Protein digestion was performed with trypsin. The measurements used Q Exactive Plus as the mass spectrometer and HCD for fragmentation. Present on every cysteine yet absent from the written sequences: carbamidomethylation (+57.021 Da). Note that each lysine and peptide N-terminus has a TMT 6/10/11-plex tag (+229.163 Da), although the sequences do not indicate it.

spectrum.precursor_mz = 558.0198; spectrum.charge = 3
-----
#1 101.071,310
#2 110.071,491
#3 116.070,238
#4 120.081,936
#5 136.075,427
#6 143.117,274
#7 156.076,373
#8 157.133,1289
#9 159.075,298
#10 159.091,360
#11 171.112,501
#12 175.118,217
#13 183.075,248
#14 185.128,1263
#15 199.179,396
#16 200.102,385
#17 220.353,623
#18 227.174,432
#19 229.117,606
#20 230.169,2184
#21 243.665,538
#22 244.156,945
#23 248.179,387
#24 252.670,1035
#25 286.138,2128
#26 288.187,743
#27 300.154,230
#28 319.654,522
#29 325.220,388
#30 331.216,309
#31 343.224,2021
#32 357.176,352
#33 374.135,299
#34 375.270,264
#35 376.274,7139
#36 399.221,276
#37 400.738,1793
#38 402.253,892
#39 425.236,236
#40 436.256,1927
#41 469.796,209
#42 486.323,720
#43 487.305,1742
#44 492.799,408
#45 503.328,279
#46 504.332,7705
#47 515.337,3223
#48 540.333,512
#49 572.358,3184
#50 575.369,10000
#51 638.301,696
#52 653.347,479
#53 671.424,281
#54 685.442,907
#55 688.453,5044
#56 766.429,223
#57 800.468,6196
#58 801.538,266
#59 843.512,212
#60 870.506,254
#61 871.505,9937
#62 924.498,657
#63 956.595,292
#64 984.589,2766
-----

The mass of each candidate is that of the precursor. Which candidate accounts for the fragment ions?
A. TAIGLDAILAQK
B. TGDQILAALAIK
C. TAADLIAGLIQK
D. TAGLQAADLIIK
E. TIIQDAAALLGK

Answer: A, TAIGLDAILAQK. How many b and y ions does each candidate match? 15 for A, 3 for B, 7 for C, 5 for D and 7 for E.

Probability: 99%
Assignments: [(101.071, "Q immonium"), (143.117, "internal IG-CO"), (157.133, "internal AI-CO"), (171.112, "internal IG"), (185.128, "internal AI"), (199.179, "internal IL-CO"), (200.102, "internal AQ"), (227.174, "internal IL"), (229.117, "internal LD"), (230.169, "intact tag"), (244.156, "y2-NH3^2"), (252.670, "y2^2"), (286.138, "internal GLD"), (288.187, "y3^2"), (300.154, "internal LDA"), (331.216, "b1"), (357.176, "internal GLDA"), (376.274, "y1"), (399.221, "internal IGLD"), (402.253, "b2"), (486.323, "y2-H2O"), (487.305, "y2-NH3"), (504.332, "y2"), (515.337, "b3"), (572.358, "b4"), (575.369, "y3"), (685.442, "b5"), (688.453, "y4"), (800.468, "b6"), (801.538, "y5"), (843.512, "a7"), (871.505, "b7"), (956.595, "a8"), (984.589, "b8")]